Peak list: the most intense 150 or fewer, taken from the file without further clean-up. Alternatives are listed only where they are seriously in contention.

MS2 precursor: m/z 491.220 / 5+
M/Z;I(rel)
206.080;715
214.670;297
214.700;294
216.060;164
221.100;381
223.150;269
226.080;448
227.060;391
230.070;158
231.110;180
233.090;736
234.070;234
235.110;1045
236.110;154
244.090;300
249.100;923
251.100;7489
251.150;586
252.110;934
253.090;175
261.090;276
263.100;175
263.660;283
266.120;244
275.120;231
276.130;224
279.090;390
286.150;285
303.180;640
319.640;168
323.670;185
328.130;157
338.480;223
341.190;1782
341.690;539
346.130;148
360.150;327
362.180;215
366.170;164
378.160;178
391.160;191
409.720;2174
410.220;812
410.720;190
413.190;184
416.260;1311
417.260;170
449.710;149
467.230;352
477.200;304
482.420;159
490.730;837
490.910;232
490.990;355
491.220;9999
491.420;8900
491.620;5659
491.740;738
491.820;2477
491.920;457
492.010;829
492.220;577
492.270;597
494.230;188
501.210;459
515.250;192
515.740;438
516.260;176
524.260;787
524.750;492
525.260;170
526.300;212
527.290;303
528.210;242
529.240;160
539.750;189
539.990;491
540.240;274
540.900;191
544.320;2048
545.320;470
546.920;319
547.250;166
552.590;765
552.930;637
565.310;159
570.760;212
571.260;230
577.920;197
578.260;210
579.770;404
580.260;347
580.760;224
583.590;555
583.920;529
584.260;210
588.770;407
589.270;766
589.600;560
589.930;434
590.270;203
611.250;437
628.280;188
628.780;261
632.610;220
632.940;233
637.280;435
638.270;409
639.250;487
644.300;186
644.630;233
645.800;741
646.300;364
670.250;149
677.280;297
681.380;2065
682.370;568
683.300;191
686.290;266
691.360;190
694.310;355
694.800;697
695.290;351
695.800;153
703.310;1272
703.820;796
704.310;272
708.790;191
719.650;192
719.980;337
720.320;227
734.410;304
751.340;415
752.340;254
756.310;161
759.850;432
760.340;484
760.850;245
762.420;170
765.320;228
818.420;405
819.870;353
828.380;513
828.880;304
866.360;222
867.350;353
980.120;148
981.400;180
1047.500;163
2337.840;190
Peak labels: 491.220 precursor^5; 491.420 precursor^5 13C; 251.100 a2; 491.620 precursor^5 13C2; 491.820 precursor^5 13C3; 409.720 y6++; 681.380 y5; 544.320 y4; 341.190 y5++; 416.260 y3; 703.310 y11++; 410.220 y6++ 13C; 524.260 y8++; 552.590 y13+++; 645.800 y10++; 694.800 y11-NH3++; 303.180 y2; 251.150 internal HL; 341.690 y5++ 13C; 828.380 y13++; 545.320 y4 13C; 515.740 y8-NH3++; 637.280 y10-NH3++; 759.850 y12++; 751.340 y12-NH3++; 588.770 y9++; 818.420 y6; 579.770 y9-H2O++; 646.300 y10++ 13C; 694.310 y11-H2O++; 819.870 y13-NH3++; 467.230 y7++; 580.260 y9-NH3++; 828.880 y13++ 13C; 527.290 y4-NH3; 244.090 internal QD; 286.150 y2-NH3; 261.090 b2-H2O; 644.630 y15+++ 13C; 580.760 y9-NH3++ 13C; 515.250 y8-H2O++; 391.160 internal QDF; 410.720 y6++ 13C2; 494.230 internal QHLD; 644.300 y15+++; 413.190 internal FQH; 253.090 internal DH; 263.100 internal DF; 417.260 y3 13C; 1047.500 y8
Assignment: DYQDFQHLDNENDHHQLQR, very high
Explained intensity: 64%; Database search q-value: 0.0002; Protein: Asialoglycoprotein receptor 1 (Asgr1, P02706); Species: Rattus norvegicus

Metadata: Species of origin: Rattus norvegicus. The study compares the hepatotoxicity of 3-n-butylphthalide and its major metabolites in primary human and rat hepatocytes, and maps covalent protein adducts formed by the reactive metabolite 3-OH-NBP. It also tests whether glutathione or N-acetylcysteine reduces these adducts. The single deposited run appears to be a control sample from rat hepatocytes. Digestion was done with trypsin. Which instrument? Q Exactive HF-X.